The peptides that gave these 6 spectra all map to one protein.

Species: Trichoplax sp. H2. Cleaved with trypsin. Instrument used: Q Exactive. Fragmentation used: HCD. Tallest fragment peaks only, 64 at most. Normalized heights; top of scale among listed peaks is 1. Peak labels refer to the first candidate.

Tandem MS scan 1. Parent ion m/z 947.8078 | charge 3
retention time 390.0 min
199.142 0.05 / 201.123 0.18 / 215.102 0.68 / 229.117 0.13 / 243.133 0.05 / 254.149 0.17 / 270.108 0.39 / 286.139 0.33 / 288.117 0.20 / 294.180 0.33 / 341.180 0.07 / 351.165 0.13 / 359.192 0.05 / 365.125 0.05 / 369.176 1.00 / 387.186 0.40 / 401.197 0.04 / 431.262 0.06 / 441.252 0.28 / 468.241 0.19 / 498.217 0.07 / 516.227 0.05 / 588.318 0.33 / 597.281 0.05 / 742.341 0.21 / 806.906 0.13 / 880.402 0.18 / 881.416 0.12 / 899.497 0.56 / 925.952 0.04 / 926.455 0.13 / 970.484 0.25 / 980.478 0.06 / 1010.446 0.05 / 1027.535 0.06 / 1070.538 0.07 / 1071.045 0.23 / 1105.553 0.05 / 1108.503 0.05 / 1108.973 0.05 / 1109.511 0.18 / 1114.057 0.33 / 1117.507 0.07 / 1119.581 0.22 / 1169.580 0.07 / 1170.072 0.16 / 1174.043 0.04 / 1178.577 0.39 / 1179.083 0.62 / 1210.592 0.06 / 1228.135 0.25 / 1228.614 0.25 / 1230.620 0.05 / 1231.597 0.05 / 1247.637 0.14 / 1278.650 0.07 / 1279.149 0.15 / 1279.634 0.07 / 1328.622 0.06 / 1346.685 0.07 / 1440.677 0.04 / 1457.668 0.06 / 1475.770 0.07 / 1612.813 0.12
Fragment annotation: 294.180: y(2) +FK, 441.252: y(3) +F, 588.318: y(4) +F, 899.497: y(7) +PTL, 1119.581: y(9) +GY, 1247.637: y(10) +Q, 1612.813: y(13) +HEV, 806.906: y(13)^2, 970.484: y(16)^2 +AQQ, 1070.538: y(18)^2 +SL, 1114.057: y(19)^2 +S, 1178.577: y(20)^2 +E, 1278.650: y(22)^2 +TV, 215.102: b(2) +VD, 286.139: b(3) +A, 387.186: b(4) +T, 1230.620: y(10)-NH3, 925.952: y(15)-H2O^2, 926.455: y(15)-NH3^2, 1105.553: y(19)-NH3^2, 1169.580: y(20)-H2O^2, 1170.072: y(20)-NH3^2, 369.176: b(4)-H2O, 468.241: b(5)-H2O, 597.281: b(6)-H2O, 881.416: b(17)-H2O^2, 359.192: a(4), 201.123: int(TV), 229.117: int(VE), 270.108: int(DAT-H2O), 288.117: int(DAT), 1179.083: y(20)^2 iso1, 1279.149: y(22)^2 iso1
Ranking:
- VDATVESSLAQQHEVQGYPTLFFFK, probability 99%

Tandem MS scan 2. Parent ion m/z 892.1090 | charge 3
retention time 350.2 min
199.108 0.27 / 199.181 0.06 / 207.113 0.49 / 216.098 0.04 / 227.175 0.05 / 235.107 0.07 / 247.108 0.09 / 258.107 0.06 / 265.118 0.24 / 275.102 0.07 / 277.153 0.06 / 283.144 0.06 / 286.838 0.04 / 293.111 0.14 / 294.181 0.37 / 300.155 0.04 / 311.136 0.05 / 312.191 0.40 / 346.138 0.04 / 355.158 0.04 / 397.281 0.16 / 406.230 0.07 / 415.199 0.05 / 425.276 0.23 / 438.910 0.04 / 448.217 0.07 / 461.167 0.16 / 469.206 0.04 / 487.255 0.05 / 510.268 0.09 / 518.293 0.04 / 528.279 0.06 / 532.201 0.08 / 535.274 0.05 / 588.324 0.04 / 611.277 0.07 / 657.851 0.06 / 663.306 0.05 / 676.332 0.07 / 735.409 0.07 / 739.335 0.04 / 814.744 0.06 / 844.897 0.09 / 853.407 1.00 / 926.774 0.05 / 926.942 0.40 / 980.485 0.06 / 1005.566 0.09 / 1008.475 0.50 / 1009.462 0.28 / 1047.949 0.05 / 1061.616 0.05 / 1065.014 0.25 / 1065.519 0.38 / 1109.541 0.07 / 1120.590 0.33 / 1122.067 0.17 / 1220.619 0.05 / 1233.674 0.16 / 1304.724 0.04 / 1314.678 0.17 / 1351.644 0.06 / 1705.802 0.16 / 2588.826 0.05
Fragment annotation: 448.217: y(4), 611.277: y(5) +Y, 739.335: y(6) +Q, 980.485: y(8) +QI, 1351.644: y(11) +NKE, 676.332: y(11)^2, 1705.802: y(15), 853.407: y(15)^2, 926.942: y(16)^2 +F, 1008.475: y(17)^2 +Y, 1065.014: y(18)^2 +I, 1220.619: y(21)^2 +PTL, 235.107: b(2) +SF, 216.098: y(4)-NH3^2, 844.897: y(15)-NH3^2, 415.199: b(4)-H2O, 528.279: b(5)-H2O, 207.113: a(2), 199.108: int(PT), 199.181: int(LI-CO), 227.175: int(LI), 258.107: int(EQ), 277.153: int(IY), 283.144: int(YF-CO), 294.181: int(PTL-H2O), 311.136: int(YF), 312.191: int(PTL), 355.158: int(PAGE), 425.276: int(PTLI), 469.206: int(PAGEN), 735.409: int(PTLIYF), 1065.519: y(18)^2 iso1
Ranking:
- SFPTLIYFPAGENKEQIQYSGER, probability 99%

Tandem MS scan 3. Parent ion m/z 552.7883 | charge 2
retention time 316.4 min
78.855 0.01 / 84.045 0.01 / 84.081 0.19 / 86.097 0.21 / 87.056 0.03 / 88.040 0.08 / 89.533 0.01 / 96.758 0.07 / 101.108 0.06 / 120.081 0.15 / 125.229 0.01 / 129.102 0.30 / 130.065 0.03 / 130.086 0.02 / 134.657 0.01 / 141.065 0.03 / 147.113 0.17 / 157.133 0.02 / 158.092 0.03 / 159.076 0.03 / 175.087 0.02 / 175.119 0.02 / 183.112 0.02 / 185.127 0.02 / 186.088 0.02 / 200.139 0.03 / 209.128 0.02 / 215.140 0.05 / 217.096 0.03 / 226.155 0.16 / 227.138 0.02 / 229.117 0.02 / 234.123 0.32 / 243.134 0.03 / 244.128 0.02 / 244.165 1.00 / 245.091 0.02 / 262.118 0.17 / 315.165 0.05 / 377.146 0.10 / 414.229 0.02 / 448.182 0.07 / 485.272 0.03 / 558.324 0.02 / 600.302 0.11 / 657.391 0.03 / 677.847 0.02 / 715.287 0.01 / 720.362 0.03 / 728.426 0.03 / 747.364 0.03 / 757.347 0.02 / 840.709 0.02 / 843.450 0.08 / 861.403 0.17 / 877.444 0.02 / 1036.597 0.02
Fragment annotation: 147.113: y(1) +K, 244.165: y(2) +P, 558.324: y(5) +AKD, 657.391: y(6) +V, 728.426: y(7) +A, 843.450: y(8) +D, 262.118: b(2) +NF, 377.146: b(3) +D, 448.182: b(4) +A, 861.403: b(8), 129.102: y(1)-H2O, 130.086: y(1)-NH3, 226.155: y(2)-H2O, 227.138: y(2)-NH3, 245.091: b(2)-NH3, 87.056: a(1), 234.123: a(2), 200.139: int(AK), 244.128: int(KD), 315.165: int(AKD), 84.081: imm. K-NH3, 88.040: imm. D, 101.108: imm. K, 120.081: imm. F
Ranking:
- NFDAVAKDPK, probability 99%

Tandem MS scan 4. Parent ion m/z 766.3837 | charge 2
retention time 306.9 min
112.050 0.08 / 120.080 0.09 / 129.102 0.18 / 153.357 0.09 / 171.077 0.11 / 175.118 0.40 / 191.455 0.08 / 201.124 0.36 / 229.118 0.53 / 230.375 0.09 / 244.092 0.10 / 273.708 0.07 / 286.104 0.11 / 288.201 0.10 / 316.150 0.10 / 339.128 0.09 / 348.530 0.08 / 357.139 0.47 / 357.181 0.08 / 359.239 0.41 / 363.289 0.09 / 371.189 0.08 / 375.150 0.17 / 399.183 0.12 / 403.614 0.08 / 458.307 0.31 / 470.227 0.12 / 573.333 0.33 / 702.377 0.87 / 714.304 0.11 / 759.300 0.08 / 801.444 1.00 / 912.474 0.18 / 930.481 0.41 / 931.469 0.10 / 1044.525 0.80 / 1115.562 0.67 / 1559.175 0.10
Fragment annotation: 175.118: y(1) +R, 288.201: y(2) +I, 359.239: y(3) +A, 458.307: y(4) +V, 573.333: y(5) +D, 702.377: y(6) +E, 801.444: y(7) +V, 930.481: y(8) +E, 1044.525: y(9) +N, 1115.562: y(10) +A, 229.118: b(2) +ID, 316.150: b(3) +S, 912.474: y(8)-H2O, 399.183: b(4)-H2O, 470.227: b(5)-H2O, 201.124: a(2), 244.092: int(NE), 375.150: int(DSTA)
Ranking:
- IDSTANEVEDVAIR, probability 99%

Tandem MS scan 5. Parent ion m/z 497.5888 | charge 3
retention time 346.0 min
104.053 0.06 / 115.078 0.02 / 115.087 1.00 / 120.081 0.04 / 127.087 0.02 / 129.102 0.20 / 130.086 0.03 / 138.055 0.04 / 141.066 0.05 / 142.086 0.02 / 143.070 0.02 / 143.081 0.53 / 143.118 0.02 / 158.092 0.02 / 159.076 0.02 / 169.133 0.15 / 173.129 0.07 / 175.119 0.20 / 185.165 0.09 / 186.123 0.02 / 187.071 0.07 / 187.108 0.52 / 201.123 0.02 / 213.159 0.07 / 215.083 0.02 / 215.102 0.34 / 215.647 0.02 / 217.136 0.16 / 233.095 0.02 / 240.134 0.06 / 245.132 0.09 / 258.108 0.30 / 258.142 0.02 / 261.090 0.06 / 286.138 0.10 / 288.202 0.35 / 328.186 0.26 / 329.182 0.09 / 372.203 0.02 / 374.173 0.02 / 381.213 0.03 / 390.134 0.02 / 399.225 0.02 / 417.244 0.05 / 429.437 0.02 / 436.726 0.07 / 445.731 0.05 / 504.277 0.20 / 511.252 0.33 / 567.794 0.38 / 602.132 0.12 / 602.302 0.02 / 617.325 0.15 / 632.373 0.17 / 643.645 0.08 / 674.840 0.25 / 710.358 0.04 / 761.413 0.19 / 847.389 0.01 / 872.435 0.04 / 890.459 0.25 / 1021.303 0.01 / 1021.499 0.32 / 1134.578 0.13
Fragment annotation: 175.119: y(1) +R, 288.202: y(2) +I, 417.244: y(3) +E, 504.277: y(4) +S, 632.373: y(5) +K, 761.413: y(6) +E, 381.213: y(6)^2, 890.459: y(7) +E, 445.731: y(7)^2, 1021.499: y(8) +M, 511.252: y(8)^2, 1134.578: y(9) +L, 567.794: y(9)^2, 617.325: y(10)^2 +V, 674.840: y(11)^2 +D, 710.358: y(12)^2 +A, 143.081: b(2) +AA, 258.108: b(3) +D, 158.092: y(1)-NH3, 372.203: y(6)-H2O^2, 436.726: y(7)-H2O^2, 115.087: a(2), 159.076: int(AD-CO), 185.165: int(VL-CO), 187.071: int(AD), 187.108: int(DV-CO), 213.159: int(VL), 215.102: int(DV), 217.136: int(LM-CO), 233.095: int(ME-CO), 240.134: int(EK-H2O), 245.132: int(LM), 258.142: int(EK), 261.090: int(ME), 286.138: int(ADV), 328.186: int(DVL), 374.173: int(LME), 390.134: int(MEE), 399.225: int(ADVL), 104.053: imm. M
Ranking:
- AADVLMEEKSEIR, probability 99%

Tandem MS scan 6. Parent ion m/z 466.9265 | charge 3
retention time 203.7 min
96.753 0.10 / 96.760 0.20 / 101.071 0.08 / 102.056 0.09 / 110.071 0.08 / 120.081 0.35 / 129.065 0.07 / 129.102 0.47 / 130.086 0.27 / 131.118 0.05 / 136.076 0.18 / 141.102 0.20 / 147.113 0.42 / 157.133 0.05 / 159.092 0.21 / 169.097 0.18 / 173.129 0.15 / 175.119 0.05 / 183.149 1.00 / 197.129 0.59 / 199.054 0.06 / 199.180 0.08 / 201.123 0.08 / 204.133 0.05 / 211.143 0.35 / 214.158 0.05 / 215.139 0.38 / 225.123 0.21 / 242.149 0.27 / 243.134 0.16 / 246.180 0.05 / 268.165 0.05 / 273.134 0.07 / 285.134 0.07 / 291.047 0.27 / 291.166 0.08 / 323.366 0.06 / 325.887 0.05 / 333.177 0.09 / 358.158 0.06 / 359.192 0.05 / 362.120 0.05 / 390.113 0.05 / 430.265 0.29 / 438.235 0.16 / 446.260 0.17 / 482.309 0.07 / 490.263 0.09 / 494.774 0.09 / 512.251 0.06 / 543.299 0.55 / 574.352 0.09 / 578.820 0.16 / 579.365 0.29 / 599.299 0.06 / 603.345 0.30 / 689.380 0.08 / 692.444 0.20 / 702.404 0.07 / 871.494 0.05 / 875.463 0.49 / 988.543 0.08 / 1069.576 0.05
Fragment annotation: 147.113: y(1) +K, 333.177: y(3) +GE, 446.260: y(4) +L, 574.352: y(5) +K, 689.380: y(6) +D, 875.463: y(7) +W, 438.235: y(7)^2, 988.543: y(8) +I, 494.774: y(8)^2, 543.299: y(9)^2 +P, 578.820: y(10)^2 +A, 243.134: b(2) +EL, 129.102: y(1)-H2O, 130.086: y(1)-NH3, 225.123: b(2)-H2O, 102.056: a(1), 215.139: a(2), 512.251: int(PIWD), 159.092: imm. W
Ranking:
- ELAPIWDKLGEK, probability 99%

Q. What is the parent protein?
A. Protein disulfide-isomerase (TRIADDRAFT_52862, B3RMN2, Trichoplax adhaerens).

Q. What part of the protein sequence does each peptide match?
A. AADVLMEEKSEIR (50-62), VDATVESSLAQQHEVQGYPTLFFFK (66-90), NFDAVAKDPK (358-367), ELAPIWDKLGEK (384-395), IDSTANEVEDVAIR (407-420), SFPTLIYFPAGENKEQIQYSGER (421-443).

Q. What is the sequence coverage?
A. That is 97 of 491 residues, so 20%.